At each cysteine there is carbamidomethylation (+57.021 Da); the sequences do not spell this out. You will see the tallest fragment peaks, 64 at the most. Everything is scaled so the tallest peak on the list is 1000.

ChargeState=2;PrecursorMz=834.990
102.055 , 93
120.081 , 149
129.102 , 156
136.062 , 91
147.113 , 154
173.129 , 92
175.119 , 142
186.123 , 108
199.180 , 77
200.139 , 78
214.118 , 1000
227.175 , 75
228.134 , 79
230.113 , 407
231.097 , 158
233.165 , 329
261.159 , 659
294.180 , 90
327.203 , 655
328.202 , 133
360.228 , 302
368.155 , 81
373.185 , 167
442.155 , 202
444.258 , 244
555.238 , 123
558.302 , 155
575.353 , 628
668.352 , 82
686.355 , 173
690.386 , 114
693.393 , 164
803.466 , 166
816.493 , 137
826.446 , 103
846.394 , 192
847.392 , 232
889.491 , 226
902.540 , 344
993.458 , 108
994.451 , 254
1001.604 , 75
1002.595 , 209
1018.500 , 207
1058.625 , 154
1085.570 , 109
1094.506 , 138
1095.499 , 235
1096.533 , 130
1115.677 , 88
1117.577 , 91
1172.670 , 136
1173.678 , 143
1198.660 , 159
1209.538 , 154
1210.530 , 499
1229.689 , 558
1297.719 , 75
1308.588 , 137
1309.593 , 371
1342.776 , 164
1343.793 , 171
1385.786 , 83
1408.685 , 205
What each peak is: b2 at 214.118, b3 at 327.203, y5 at 575.353, y12 at 1229.689, y8 at 902.540, y7 at 803.466, y13 at 1342.776, y1-H2O at 129.102, y1 at 147.113, y10 at 1058.625, Imm-F at 120.081, b12-H2O at 1173.678, y11 at 1172.670, y6 at 690.386, a2 at 186.123, y2 at 294.180, y9 at 1001.604
Proposed peptide: VNIIGNGVVLDPALFK (99%)
Intensity explained: 36%; Bonds covered: 12 of 15; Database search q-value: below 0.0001; Measured neutral mass: 1667.965 Da; Residues whose order the peaks leave open: V1-N2, P12-L14
Further peaks fit a co-eluting peptide: LFVVDTFCGANPATR [z=2] - y1 at 175.119, b2 at 261.159, b3 at 360.228, y4 at 444.258, y5 at 558.302, y7 at 686.355, y8 at 846.394, y9 at 993.458, y10 at 1094.506, y11 at 1209.538

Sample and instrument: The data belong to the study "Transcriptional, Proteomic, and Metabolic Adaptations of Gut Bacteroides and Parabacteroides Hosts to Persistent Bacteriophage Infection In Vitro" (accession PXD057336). Digestion of the proteins employed trypsin. The measurements used Orbitrap Exploris 480 as the mass spectrometer and HCD for fragmentation.